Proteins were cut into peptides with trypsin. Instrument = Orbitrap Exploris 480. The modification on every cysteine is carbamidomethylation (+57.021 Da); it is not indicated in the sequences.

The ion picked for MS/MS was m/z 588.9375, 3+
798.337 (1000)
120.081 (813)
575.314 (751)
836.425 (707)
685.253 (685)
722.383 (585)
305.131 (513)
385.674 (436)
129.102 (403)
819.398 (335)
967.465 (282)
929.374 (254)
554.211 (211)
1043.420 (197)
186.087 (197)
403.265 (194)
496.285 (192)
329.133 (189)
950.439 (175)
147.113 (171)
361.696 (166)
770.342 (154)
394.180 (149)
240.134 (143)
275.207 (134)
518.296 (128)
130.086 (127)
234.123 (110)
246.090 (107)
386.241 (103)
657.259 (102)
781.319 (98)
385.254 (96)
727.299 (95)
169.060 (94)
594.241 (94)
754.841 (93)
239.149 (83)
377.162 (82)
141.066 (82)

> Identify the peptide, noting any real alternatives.
ANAHCMLMNFGDQKK - 99%

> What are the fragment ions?
798.34 = b7, 120.08 = imm(F), 575.31 = y5, 836.43 = y7, 685.25 = b6, 722.38 = y6, 129.10 = y1-H2O, 819.40 = y7-NH3, 967.47 = y8, 929.37 = b8, 554.21 = b5, 1043.42 = b9, 186.09 = b2, 403.27 = y3, 950.44 = y8-NH3, 147.11 = y1, 361.70 = y6²⁺, 770.34 = a7, 394.18 = b4, 275.21 = y2, 518.30 = y4, 130.09 = y1-NH3, 246.09 = int(MN), 386.24 = y3-NH3, 657.26 = a6, 385.25 = y3-H2O, 169.06 = b2-NH3, 754.84 = y12²⁺

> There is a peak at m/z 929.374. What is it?
The annotation at m/z 929.374 is b8, which stands for the first 8 residues (ANAHCMLM), charge 1+.